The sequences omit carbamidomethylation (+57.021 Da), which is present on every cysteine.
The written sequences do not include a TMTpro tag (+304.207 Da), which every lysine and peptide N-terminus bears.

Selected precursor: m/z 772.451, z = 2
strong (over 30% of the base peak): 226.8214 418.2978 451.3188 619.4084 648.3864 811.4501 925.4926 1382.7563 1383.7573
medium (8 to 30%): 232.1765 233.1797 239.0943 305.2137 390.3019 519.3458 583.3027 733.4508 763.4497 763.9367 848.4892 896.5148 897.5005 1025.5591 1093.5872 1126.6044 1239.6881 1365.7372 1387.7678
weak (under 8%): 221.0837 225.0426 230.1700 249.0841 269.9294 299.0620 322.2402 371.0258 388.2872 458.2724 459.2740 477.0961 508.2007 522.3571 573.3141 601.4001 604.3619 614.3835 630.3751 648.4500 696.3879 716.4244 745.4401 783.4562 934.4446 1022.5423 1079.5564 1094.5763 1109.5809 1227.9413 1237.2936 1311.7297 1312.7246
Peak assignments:
451.32: y1+
522.36: y2+
619.41: y3+
733.45: y4+
896.51: y5+
1025.56: y6+
1126.60: y7+
418.30: b1+
519.35: b2+
648.39: b3+
811.45: b4+
925.49: b5+
1022.54: b6+
1093.59: b7+
601.40: y3-H2O+
716.42: y4-NH3+
1109.58: y7-NH3+
630.38: b3-H2O+
390.30: a1+
783.46: a4+
897.50: a5+
763.45: precursor-H2O++
763.94: precursor-NH3++
508.20: int(TEYN)
305.21: tag ion
Match: ITEYNPAK, firm, 99%
Formula: C58[13C]14H116N12[15N]4O20 | Calculated monoisotopic mass: 1542.8903 Da | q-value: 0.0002 | Precursor neutral mass: 1542.887 Da

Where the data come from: Digestion of the proteins employed trypsin. For these measurements the instrument was Orbitrap Fusion Lumos.